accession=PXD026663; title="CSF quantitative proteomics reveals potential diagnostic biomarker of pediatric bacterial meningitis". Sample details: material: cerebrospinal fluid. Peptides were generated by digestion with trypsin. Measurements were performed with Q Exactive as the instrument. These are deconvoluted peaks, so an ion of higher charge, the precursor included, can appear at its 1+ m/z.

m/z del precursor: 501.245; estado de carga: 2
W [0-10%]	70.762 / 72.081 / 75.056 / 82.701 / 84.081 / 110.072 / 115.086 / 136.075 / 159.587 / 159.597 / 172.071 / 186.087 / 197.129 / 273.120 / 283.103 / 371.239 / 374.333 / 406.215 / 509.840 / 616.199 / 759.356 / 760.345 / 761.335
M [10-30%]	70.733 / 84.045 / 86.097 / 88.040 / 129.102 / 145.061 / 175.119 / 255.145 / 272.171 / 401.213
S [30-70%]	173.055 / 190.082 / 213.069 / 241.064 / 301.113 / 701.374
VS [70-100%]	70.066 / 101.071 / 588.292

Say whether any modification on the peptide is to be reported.
Yes, carbamidomethylation on C6.

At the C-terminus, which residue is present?
Residue: arginine (R).

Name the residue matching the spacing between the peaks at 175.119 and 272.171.
Here the gap is 97.052, a match for proline (P) with its residue mass of 97.053.

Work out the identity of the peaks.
[(70.066, "imm P"), (72.081, "imm V"), (84.045, "imm Q-NH3"), (86.097, "imm L/I"), (88.040, "a1"), (101.071, "imm Q"), (145.061, "a2"), (173.055, "b2"), (175.119, "y1"), (186.087, "int. GQ"), (197.129, "int. VP"), (255.145, "y2-NH3"), (272.171, "y2"), (273.120, "a3"), (283.103, "b3-H2O"), (301.113, "b3"), (371.239, "y3"), (588.292, "y5"), (701.374, "y6")]

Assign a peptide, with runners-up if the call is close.
DGQIGC(cam)VPR
Probability correct: 0.99
Next best: n/a

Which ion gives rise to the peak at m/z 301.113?
Ion: b3. m/z: 301.113. Corresponds to the first 3 residues (DGQ), charge 1+.

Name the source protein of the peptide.
CCN family member 3 (CCN3, P48745), residues 135 to 143.

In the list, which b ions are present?
b2 and b3.

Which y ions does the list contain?
y1, y2, y3, y5 and y6.